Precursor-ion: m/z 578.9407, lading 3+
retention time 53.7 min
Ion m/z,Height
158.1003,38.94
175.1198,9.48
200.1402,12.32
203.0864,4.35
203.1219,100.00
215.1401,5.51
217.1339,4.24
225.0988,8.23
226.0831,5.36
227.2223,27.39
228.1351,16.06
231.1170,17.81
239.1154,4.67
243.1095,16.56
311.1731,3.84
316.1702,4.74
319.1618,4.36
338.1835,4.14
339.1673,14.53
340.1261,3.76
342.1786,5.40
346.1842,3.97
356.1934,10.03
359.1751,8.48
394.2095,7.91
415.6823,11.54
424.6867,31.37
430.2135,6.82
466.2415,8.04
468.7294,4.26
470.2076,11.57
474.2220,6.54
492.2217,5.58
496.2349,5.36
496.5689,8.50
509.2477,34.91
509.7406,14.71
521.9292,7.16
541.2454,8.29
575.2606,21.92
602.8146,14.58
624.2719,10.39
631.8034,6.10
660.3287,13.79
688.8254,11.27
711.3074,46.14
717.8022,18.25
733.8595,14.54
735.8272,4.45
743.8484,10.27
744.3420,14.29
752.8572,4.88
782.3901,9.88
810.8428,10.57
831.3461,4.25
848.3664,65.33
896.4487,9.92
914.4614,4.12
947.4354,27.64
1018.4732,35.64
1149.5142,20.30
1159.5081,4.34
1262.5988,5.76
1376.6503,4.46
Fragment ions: y1 = 175.1198; internal VQ-CO = 200.1402; internal MA = 203.0864; a2 = 203.1219; internal HS = 225.0988; internal VQ = 228.1351; b2 = 231.1170; internal QN = 243.1095; internal LMA = 316.1702; internal HSD = 340.1261; internal VQN = 342.1786; y3 = 346.1842; internal QNL = 356.1934; b3 = 359.1751; y7-H2O 2+ = 415.6823; y7 2+ = 424.6867; internal NLMA = 430.2135; y8 2+ = 474.2220; y4-NH3 = 492.2217; y4 = 509.2477; y9 2+ = 509.7406; y10 2+ = 575.2606; y5 = 624.2719; y11 2+ = 631.8034; y12 2+ = 688.8254; y6 = 711.3074; y13-H2O 2+ = 743.8484; y13-NH3 2+ = 744.3420; y13 2+ = 752.8572; y7-NH3 = 831.3461; y7 = 848.3664; y8 = 947.4354; y9 = 1018.4732; y10 = 1149.5142; y11 = 1262.5988; y12 = 1376.6503
Assignment: MVQNLMAVHSDYGNR
Posterior probability: 99%
Calculated monoisotopic mass: 1733.7978 Da; Bond coverage: 12 of 14; Source protein: Catalase (cat, Q9PT92); Taxon: Danio rerio; Residues the ladder does not order: M1-V2, G13-N14

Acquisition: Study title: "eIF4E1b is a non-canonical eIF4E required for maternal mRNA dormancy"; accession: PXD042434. The analysed material came from Danio rerio. Peptides were produced with trypsin as the protease. Peptide fragmentation: HCD.